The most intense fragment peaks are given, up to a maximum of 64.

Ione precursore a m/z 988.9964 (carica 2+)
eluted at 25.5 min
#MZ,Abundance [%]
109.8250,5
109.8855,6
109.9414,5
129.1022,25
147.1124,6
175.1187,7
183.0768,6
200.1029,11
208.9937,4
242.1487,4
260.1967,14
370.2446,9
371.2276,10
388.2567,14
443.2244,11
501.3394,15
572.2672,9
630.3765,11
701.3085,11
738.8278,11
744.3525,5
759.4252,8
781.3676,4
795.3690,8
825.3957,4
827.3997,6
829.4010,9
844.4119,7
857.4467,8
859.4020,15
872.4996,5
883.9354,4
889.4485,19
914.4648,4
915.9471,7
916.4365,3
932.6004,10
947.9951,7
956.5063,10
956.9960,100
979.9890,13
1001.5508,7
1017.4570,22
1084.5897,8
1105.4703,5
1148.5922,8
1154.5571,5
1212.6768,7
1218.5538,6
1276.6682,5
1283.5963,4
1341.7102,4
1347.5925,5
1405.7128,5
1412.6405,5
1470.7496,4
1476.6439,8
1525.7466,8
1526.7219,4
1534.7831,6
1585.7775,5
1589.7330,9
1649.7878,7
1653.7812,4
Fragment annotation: 956.9960 prec-CH4SO++; 129.1022 y1-H2O; 889.4485 y14++; 859.4020 b14++; 501.3394 y4; 260.1967 y2; 388.2567 y3; 979.9890 prec-H2O++; 701.3085 b6; 738.8278 b12++; 443.2244 b4; 200.1029 b2; 630.3765 y5; 371.2276 y3-NH3; 572.2672 b5; 1589.7330 b13; 829.4010 b7; 370.2446 y3-H2O; 1148.5922 y9; 857.4467 y14-CH4SO++; 1084.5897 y9-CH4SO; 1476.6439 b12; 795.3690 b13++; 759.4252 y6; 915.9471 b15++; 1649.7878 y13; 1001.5508 y8; 1212.6768 y10-CH4SO; 147.1124 y1; 183.0768 b2-NH3; 1534.7831 y12; 1218.5538 b10; 872.4996 y7; 1105.4703 b9; 1347.5925 b11; 1276.6682 y10; 1405.7128 y11; 825.3957 y13++; 242.1487 int. IQ
Leading candidate: AQKDEEKM[+15.9949]EIQ[+0.9840]EIQLK, probability 0.99
Monoisotopic mass: 1975.9772 Da
Precursor mass error: +0.5 ppm
Bond coverage: 14 of 15
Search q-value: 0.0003
Protein's organism: Homo sapiens
Measured neutral mass: 1975.978 Da

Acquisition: The sample comes from Homo sapiens. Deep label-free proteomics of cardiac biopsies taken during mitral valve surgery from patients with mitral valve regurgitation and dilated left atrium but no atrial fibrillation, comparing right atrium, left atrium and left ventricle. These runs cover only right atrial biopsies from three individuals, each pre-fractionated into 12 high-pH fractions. Recorded for this sample: material: right atrium biopsy; clinical group: mitral valve regurgitation; fraction: 8. Proteins were digested with trypsin. The peptide ions were fragmented by HCD; the mass spectrometer was Q Exactive.